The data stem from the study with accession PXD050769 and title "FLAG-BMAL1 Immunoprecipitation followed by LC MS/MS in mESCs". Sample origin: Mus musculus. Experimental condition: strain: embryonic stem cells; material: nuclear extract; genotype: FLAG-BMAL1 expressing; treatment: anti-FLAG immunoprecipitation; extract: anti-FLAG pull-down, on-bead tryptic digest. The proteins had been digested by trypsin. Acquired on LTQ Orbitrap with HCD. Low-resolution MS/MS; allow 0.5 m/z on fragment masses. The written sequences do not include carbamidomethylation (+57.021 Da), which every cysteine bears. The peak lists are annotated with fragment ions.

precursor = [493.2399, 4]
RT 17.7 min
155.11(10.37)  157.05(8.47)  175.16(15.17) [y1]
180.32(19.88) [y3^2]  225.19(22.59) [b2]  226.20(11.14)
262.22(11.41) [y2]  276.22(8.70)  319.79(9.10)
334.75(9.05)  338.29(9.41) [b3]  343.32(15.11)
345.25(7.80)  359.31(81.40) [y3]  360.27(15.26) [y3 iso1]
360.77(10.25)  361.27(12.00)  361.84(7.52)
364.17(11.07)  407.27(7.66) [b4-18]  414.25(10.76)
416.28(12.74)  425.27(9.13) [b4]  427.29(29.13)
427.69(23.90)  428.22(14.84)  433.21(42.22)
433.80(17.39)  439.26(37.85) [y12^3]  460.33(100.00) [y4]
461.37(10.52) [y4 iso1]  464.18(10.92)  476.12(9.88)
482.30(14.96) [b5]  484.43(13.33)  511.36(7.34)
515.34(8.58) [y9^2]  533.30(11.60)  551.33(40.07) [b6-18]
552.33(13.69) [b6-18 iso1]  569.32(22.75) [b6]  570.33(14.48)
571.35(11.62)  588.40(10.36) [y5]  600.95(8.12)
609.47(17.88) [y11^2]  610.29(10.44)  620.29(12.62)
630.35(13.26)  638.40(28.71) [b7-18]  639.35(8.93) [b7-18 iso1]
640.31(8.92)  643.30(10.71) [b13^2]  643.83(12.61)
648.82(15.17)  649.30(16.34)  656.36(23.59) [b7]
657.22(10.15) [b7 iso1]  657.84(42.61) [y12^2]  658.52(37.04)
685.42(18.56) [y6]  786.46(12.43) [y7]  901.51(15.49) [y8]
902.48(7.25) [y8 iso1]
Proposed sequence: HSLSGSSPGMKDTPQTPSR (confidence 0.99)
Modifications: none
Chemical formula: C80H132N26O30S
Precursor mass error: -0.9 ppm
Share of listed intensity explained: 57%
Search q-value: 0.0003
Organism: Mus musculus
Order taken from the database: H1-S2, G9-M10